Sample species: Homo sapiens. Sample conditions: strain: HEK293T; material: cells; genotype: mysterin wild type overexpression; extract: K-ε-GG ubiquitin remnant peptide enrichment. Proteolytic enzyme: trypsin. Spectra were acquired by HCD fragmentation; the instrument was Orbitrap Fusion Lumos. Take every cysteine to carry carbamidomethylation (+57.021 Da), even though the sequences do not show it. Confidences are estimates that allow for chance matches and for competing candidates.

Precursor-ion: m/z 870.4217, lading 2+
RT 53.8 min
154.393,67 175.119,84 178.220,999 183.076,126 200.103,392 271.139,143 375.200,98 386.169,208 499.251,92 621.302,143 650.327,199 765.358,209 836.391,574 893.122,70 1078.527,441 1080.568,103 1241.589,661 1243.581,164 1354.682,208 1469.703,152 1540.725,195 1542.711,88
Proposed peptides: {"AQADIYK(+114.04)ADFQAER": "99%"}
Molecular formula: C75H114N22O26
Error: +0.8 ppm
Matched intensity: 72%
Protein: NF-kappa-B essential modulator (IKBKG, Q9Y6K9)
Precursor neutral mass: 1738.829 Da
Residues whose order the peaks leave open: A1-Q2, F10-Q11, A12-E13
Assigned peaks: 175.119 = y1, 375.200 = y3, 650.327 = y5, 765.358 = y6, 836.391 = y7, 1078.527 = y8, 1241.589 = y9, 621.302 = y9++, 1354.682 = y10, 1469.703 = y11, 1540.725 = y12, 200.103 = b2, 271.139 = b3, 386.169 = b4, 499.251 = b5, 183.076 = b2-NH3